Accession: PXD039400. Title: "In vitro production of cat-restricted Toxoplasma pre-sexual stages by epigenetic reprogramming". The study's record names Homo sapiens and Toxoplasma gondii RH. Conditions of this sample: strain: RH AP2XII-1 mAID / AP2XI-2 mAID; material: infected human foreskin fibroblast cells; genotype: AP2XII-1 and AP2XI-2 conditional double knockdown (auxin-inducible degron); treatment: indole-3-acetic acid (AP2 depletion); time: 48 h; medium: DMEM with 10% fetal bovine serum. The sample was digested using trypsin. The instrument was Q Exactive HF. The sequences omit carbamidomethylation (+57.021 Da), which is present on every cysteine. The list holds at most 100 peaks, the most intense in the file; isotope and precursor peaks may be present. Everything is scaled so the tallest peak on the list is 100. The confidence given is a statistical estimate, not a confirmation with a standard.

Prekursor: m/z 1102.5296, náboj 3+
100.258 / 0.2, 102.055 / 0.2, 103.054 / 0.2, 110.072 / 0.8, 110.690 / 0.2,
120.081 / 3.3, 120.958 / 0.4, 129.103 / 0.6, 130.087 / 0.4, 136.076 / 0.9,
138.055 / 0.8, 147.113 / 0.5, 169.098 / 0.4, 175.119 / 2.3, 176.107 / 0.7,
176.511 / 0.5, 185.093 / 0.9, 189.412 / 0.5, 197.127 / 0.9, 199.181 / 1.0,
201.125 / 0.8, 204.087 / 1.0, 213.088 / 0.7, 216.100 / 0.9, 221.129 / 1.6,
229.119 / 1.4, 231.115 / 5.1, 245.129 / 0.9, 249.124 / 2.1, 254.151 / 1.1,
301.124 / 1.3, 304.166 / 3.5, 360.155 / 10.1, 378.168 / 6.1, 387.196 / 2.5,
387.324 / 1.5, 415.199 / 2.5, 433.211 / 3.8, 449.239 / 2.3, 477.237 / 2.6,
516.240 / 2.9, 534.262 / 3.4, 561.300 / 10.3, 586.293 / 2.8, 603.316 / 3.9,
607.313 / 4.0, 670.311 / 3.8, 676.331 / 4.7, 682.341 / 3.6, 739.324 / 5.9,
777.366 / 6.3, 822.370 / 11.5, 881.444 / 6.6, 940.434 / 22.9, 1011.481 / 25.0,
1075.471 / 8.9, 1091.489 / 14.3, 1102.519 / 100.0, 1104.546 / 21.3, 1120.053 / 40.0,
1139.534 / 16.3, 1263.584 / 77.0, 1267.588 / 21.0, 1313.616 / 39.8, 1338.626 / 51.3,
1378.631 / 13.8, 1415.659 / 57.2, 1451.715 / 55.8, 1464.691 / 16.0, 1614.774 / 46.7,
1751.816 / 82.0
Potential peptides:
1. FTEVGFVGDDTSSIVHYLAQQAYTDEKER (confidence 0.99)
Mods: none; Error: +4.4 ppm; Share of listed intensity explained: 74%; Species: Toxoplasma gondii; Observed mass: 3304.567 Da; Residues whose order the peaks leave open: F1-T2, F6-V7, G8-D10, T11-V15, E26-K27
Fragment matches: 102.055 -> imm E | 110.072 -> imm H | 120.081 -> imm F | 136.076 -> imm Y | 175.119 -> y1 | 201.125 -> int SI | 221.129 -> a2 | 229.119 -> int EV | 231.115 -> b2-H2O | 249.124 -> b2 | 304.166 -> y2 | 360.155 -> b3-H2O | 378.168 -> b3 | 433.211 -> int EVGF | 449.239 -> a4 | 477.237 -> b4 | 516.240 -> b5-H2O | 534.262 -> b5 | 561.300 -> y4 | 676.331 -> y5 | 777.366 -> y6 | 940.434 -> y7 | 1011.481 -> y8 | 1102.519 -> prec+++ | 1120.053 -> y19++ | 1139.534 -> y9 | 1263.584 -> y22++ | 1267.588 -> y10 | 1338.626 -> y11 | 1451.715 -> y12 | 1464.691 -> y26++ | 1614.774 -> y13 | 1751.816 -> y14